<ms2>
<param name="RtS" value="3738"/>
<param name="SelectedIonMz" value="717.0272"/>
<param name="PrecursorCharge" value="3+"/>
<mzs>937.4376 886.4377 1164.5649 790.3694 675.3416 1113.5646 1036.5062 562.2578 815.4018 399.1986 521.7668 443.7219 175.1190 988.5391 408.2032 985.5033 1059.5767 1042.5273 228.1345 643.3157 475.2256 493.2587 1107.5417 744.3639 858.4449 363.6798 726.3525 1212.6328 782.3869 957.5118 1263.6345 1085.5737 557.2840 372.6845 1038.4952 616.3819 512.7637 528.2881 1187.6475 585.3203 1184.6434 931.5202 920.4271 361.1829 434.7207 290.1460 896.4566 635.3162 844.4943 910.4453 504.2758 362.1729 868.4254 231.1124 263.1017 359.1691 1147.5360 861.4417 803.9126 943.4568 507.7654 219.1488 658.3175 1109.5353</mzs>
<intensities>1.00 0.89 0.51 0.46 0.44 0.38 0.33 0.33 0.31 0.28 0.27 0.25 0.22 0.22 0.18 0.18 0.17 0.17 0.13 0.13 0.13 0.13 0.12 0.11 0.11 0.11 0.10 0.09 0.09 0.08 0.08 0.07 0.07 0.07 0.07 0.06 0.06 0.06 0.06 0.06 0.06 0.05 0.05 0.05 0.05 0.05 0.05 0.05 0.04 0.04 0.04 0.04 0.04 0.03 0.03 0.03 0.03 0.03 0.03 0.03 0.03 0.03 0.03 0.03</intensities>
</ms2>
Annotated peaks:
y1: 175.1190
internal-AVG: 228.1345
internal-FD: 263.1017
y2: 290.1460
y3: 361.1829
internal-VFD: 362.1729
b8-H2O²⁺: 363.6798
b8²⁺: 372.6845
b9-H2O²⁺: 399.1986
b9²⁺: 408.2032
b10-H2O²⁺: 434.7207
b10²⁺: 443.7219
y4: 475.2256
b11²⁺: 493.2587
b12-H2O²⁺: 512.7637
b12²⁺: 521.7668
b6: 528.2881
b13²⁺: 557.2840
y5: 562.2578
b7: 643.3157
y6-NH3: 658.3175
y6: 675.3416
b8-H2O: 726.3525
b8: 744.3639
y7: 790.3694
b9: 815.4018
a10: 858.4449
b10-H2O: 868.4254
b10: 886.4377
y8: 937.4376
a11: 957.5118
b11: 985.5033
y9: 1036.5062
b12: 1042.5273
a13: 1085.5737
y10: 1107.5417
b13: 1113.5646
y11-NH3: 1147.5360
y11: 1164.5649
a14: 1184.6434
b14: 1212.6328
y12: 1263.6345
What it could be:
#1 RGTGGVDTAAVGAVFDISNADR - 99%
Matched intensity: 86% | Protein: Creatine kinase M-type (Ckm, P07310) | Residues: 320-341 | Protein's organism: Mus musculus | Precursor neutral mass: 2148.060 Da

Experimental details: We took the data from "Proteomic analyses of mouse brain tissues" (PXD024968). The sample was prepared from Mus musculus. The digesting enzyme was trypsin. Fragmentation was carried out by HCD, with Q Exactive HF as the instrument.